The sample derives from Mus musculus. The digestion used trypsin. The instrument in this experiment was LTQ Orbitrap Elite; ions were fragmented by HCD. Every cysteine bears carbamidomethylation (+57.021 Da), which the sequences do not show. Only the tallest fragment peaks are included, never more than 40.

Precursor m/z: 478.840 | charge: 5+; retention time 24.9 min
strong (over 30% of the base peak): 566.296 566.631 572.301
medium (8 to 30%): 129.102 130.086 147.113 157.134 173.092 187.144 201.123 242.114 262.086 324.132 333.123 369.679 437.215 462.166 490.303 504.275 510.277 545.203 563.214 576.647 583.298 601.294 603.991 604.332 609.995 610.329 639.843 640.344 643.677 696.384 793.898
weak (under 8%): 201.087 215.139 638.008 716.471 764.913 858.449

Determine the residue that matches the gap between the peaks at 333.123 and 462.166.
Gap 129.043: glutamate (E), residue mass 129.043.

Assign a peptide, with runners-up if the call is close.
TCAETLGEHIIKEGLHMWHK
Estimated confidence: confident

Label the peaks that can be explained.
y1 = 147.11; y4 = 601.29; y5++ = 369.68; y9++ = 583.30; y10++ = 639.84; y11++ = 696.38; y12++ = 764.91; y12+++ = 510.28; y14+++ = 572.30; y15+++ = 610.00; y16+++ = 643.68; b2 = 262.09; b3 = 333.12; b4 = 462.17; b5 = 563.21; y1-H2O = 129.10; y1-NH3 = 130.09; b5-H2O = 545.20; internal-AE-CO = 173.09; internal-TL-CO = 187.14; internal-AE = 201.09; internal-TL = 215.14; internal-GEH = 324.13; internal-LGEH = 437.22; y15+++ 13C = 610.33; y10++ 13C = 640.34

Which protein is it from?
A-kinase anchor protein 3 (Akap3, O88987), residues 448 to 467.

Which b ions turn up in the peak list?
b2, b3, b4 and b5.